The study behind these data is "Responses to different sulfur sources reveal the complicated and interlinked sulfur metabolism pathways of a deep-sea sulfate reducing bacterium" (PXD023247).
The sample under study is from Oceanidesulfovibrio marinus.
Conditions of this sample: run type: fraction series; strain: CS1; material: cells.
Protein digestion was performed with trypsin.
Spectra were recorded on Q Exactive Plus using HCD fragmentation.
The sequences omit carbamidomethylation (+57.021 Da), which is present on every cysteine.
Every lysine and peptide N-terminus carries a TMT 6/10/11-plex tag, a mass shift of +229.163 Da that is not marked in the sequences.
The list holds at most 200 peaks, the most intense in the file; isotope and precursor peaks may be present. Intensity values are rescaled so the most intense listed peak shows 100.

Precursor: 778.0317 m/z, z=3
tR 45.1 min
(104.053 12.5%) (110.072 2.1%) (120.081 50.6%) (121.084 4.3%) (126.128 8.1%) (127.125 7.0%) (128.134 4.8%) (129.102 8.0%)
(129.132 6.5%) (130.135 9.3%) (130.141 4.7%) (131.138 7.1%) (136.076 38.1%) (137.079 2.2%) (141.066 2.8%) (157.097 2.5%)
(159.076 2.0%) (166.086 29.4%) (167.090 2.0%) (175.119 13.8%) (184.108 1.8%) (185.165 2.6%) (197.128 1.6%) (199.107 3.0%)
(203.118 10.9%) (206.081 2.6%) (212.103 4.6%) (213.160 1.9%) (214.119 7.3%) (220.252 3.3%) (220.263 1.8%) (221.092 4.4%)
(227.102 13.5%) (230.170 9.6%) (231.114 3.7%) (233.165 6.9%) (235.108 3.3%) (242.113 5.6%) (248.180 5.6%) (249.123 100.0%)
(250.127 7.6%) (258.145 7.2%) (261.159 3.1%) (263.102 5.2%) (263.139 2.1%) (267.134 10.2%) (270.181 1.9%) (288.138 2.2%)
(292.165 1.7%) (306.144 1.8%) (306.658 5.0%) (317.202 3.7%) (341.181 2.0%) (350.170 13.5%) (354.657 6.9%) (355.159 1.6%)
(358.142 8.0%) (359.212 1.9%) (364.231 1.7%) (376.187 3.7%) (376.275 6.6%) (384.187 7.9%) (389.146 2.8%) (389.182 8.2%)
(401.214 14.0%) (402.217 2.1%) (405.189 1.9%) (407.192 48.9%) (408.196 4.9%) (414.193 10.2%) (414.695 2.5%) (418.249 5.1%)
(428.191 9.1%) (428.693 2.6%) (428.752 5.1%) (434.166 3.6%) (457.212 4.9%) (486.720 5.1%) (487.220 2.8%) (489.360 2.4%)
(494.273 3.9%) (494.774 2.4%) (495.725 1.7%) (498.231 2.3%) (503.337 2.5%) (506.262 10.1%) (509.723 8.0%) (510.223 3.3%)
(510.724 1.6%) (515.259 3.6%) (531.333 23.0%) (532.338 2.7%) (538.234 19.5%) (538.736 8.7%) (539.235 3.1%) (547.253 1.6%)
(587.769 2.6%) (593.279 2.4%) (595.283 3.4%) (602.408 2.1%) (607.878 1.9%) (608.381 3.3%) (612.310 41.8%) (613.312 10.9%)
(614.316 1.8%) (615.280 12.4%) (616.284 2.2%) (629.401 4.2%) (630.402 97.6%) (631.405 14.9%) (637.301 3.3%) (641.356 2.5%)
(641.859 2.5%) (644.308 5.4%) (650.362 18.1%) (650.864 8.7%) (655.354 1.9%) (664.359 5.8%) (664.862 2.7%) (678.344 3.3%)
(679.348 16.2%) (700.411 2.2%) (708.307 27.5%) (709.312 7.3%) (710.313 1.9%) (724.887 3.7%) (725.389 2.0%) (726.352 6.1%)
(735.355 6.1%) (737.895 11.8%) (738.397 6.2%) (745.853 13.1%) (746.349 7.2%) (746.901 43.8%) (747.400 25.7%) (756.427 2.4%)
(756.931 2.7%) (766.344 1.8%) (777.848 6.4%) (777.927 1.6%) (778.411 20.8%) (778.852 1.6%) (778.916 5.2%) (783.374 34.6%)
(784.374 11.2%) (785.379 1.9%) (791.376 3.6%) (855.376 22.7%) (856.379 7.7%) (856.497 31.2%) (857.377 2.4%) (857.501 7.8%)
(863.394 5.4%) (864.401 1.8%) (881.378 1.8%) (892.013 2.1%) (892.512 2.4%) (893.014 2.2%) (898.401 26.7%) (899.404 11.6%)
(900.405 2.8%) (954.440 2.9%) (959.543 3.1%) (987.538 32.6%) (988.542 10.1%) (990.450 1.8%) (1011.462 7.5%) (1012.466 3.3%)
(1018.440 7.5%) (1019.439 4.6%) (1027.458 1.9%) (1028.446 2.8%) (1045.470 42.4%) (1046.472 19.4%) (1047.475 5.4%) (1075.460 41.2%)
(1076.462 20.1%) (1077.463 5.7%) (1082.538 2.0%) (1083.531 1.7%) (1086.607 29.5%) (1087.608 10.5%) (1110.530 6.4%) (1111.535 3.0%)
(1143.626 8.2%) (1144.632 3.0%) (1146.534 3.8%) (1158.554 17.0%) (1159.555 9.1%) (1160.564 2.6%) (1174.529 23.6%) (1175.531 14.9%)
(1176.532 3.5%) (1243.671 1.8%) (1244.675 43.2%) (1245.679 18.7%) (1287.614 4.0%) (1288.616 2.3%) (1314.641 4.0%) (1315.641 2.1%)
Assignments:
175.119 → y1 +R
401.214 → y3 +PE
515.259 → y4 +N
612.310 → y5 +P
306.658 → y5^2
726.352 → y6 +N
783.374 → y7 +G
898.401 → y8 +D
1045.470 → y9 +F
1158.554 → y10 +I
1314.641 → y12 +GV
359.212 → b1 +E
593.279 → b3 +SM(ox)
708.307 → b4 +D
855.376 → b5 +F
1018.440 → b6 +Y
1075.460 → b7 +G
1174.529 → b8 +V
1287.614 → b9 +I
384.187 → y3-NH3
498.231 → y4-NH3
595.283 → y5-NH3
766.344 → y7-NH3
881.378 → y8-NH3
1027.458 → y9-H2O
1028.446 → y9-NH3
644.308 → b4-CH4SO
791.376 → b5-CH4SO
954.440 → b6-CH4SO
1011.462 → b7-CH4SO
1110.530 → b8-CH4SO
418.249 → a2
990.450 → a6
1146.534 → a8
129.102 → int(GV-CO)
157.097 → int(GV)
184.108 → int(NP-CO)
185.165 → int(VI-CO)
199.107 → int(PE-CO)
212.103 → int(NP)
213.160 → int(VI)
221.092 → int(YG)
227.102 → int(PE)
233.165 → int(IF-CO)
235.108 → int(DF-CO)
261.159 → int(IF)
263.102 → int(DF)
270.181 → int(GVI)
376.187 → int(IFD)
434.166 → int(FDGN)
104.053 → immonium M
120.081 → immonium F
136.076 → immonium Y
230.170 → whole tag
126.128 → tag reporter
127.125 → tag reporter
128.134 → tag reporter
129.132 → tag reporter
130.135 → tag reporter
130.141 → tag reporter
131.138 → tag reporter
121.084 → immonium F isotope
137.079 → immonium Y isotope
402.217 → y3 isotope
613.312 → y5 isotope
614.316 → y5 2nd isotope
709.312 → b4 isotope
710.313 → b4 2nd isotope
784.374 → y7 isotope
785.379 → y7 2nd isotope
856.379 → b5 isotope
857.377 → b5 2nd isotope
899.404 → y8 isotope
900.405 → y8 2nd isotope
1012.466 → b7-CH4SO isotope
1019.439 → b6 isotope
1046.472 → y9 isotope
1047.475 → y9 2nd isotope
1076.462 → b7 isotope
1077.463 → b7 2nd isotope
1111.535 → b8-CH4SO isotope
1159.555 → y10 isotope
1160.564 → y10 2nd isotope
1175.531 → b8 isotope
1176.532 → b8 2nd isotope
1288.616 → b9 isotope
1315.641 → y12 isotope
Interpretation: ESM(ox)DFYGVIFDGNPNPER (near certain, 98%)
Monoisotopic mass: 2331.0681 Da
Mass error: +2.2 ppm
Share of listed intensity explained: 43%
Bonds covered: 15 of 17
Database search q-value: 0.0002
Neutral mass: 2331.073 Da